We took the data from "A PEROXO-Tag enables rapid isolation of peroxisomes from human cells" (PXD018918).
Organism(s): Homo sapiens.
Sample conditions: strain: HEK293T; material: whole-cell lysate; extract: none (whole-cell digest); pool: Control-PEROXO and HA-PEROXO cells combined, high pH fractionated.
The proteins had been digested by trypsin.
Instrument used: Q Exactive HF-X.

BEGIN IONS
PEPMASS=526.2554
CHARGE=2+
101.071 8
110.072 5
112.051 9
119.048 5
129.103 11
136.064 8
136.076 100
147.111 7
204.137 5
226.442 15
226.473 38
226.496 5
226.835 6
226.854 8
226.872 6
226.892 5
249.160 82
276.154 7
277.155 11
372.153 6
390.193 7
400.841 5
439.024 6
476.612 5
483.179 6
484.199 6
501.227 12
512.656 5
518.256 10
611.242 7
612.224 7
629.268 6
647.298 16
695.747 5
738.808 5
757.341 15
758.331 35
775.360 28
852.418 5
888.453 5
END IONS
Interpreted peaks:
* 147.111 = y1 +K
* 276.154 = y2 +E
* 390.193 = y3 +N
* 518.256 = y4 +Q
* 647.298 = y5 +E
* 775.360 = y6 +Q
* 888.453 = y7 +I
* 277.155 = b2 +YI
* 129.103 = y1-H2O
* 501.227 = y4-NH3
* 757.341 = y6-H2O
* 758.331 = y6-NH3
* 249.160 = a2
* 372.153 = EQN internal
* 101.071 = imm. Q
* 136.076 = imm. Y
Proposed peptides:
1) YIQEQNEK, 0.99
Mods: none | Calculated mass: 1050.4982 Da | Precursor error: -1.8 ppm | Cleavages seen: 7 of 7 | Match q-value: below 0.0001 | Order not shown by the fragments: none